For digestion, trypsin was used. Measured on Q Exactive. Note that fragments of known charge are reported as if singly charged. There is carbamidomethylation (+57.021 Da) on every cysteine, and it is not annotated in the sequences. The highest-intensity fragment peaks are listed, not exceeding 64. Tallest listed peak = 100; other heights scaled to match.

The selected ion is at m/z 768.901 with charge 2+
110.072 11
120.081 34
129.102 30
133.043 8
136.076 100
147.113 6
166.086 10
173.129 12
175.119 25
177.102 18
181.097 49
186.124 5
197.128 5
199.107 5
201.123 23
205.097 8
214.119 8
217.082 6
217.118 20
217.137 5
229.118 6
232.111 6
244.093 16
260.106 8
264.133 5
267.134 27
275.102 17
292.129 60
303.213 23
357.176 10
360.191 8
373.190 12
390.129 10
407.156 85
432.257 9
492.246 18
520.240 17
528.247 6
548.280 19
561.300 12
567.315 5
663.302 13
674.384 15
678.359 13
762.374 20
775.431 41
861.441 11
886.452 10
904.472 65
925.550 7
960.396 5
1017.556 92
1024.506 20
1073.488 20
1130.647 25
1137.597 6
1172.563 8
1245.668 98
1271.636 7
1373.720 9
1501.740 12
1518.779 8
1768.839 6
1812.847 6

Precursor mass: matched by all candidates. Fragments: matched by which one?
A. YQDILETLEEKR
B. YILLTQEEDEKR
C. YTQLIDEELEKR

Choice A, YQDILETLEEKR. In terms of matched b and y ions, the counts are 15 for A, 4 for B and 5 for C.

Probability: 99%
Interpreted peaks: 175.119 = y1, 303.213 = y2, 432.257 = y3, 561.300 = y4, 674.384 = y5, 775.431 = y6, 904.472 = y7, 1017.556 = y8, 1130.647 = y9, 1245.668 = y10, 1373.720 = y11, 292.129 = b2, 407.156 = b3, 520.240 = b4, 762.374 = b6, 678.359 = y11-H2O 2+, 275.102 = b2-NH3, 390.129 = b3-NH3, 264.133 = a2, 492.246 = a4, 201.123 = internal DI-CO, 229.118 = internal DI, 244.093 = internal QD, 357.176 = internal QDI, 136.076 = imm(Y)